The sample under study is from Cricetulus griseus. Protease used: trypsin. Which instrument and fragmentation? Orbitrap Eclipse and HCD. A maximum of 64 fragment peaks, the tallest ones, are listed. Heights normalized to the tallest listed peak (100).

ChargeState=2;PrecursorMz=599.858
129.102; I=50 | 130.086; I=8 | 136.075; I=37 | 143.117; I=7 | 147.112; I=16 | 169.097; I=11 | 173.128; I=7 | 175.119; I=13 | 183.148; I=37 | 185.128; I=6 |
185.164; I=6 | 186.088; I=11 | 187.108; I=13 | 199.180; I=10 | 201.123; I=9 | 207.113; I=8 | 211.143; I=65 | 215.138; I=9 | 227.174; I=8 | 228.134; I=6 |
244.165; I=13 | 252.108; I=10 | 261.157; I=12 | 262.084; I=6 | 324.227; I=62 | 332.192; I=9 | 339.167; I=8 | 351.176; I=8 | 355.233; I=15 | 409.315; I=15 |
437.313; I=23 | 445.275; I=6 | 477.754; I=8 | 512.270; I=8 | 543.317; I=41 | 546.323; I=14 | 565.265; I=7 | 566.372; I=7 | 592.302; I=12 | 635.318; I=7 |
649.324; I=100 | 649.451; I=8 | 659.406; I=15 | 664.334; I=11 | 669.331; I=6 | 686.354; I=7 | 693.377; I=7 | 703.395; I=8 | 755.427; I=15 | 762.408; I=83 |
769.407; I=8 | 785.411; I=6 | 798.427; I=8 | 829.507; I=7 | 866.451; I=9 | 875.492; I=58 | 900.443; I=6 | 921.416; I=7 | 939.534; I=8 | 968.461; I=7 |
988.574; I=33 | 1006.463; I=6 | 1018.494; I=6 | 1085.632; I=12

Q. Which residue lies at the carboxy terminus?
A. The residue is arginine (R).

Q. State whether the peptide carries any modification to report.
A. No modification to report.

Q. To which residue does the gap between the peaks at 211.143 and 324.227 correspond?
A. The residue matching the gap of 113.084 is leucine or isoleucine (L/I), residue mass 113.084.

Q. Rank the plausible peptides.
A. IPLLIGGATTSR
Reliability: confident, 99%

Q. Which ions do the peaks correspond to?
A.
y1 175.119
a2 183.148
int(GGA) 186.088
int(LL-28) 199.180
b2 211.143
int(LL) 227.174
int(IGG) 228.134
b3 324.227
a4 409.315
b4 437.313
y11^2 543.317
y6 592.302
y7 649.324
y8 762.408
y9 875.492
y10 988.574
y11 1085.632
Another precursor seems to contribute: NHVVDVSESGLITIAGGK (3+), giving y1 147.112, b2 252.108, y3 261.157, y4 332.192, b3 351.176, y5 445.275, y6 546.323, y7 659.406, y9 829.507